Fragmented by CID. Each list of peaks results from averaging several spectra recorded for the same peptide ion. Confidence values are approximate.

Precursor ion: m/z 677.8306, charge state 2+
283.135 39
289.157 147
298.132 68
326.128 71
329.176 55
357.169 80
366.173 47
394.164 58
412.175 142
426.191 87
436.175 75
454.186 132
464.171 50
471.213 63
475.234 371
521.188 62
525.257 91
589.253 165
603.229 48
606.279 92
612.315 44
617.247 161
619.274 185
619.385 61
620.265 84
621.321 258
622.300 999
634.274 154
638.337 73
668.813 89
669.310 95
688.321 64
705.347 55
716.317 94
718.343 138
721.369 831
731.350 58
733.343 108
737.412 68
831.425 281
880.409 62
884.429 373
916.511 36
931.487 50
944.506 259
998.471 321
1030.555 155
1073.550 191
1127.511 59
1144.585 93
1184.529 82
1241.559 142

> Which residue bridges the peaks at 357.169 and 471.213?
Measured gap 114.044 versus residue mass 114.043: a match to asparagine (N).

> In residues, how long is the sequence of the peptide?
The peptide is 12 residues long.

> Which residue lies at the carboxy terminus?
Arginine (R).

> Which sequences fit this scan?
* LGGENYVFWGGR, almost certain

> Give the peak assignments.
289.157 y3, 329.176 a4, 357.169 b4, 454.186 b5-17, 464.171 int GENY, 471.213 b5, 475.234 y4, 606.279 a6, 617.247 b6-17, 622.300 y5, 634.274 b6, 668.813 prec-18(2+), 669.310 prec-17(2+), 705.347 a7, 716.317 b7-17, 721.369 y6, 733.343 b7, 880.409 b8, 884.429 y7, 998.471 y8, 1127.511 y9, 1184.529 y10, 1241.559 y11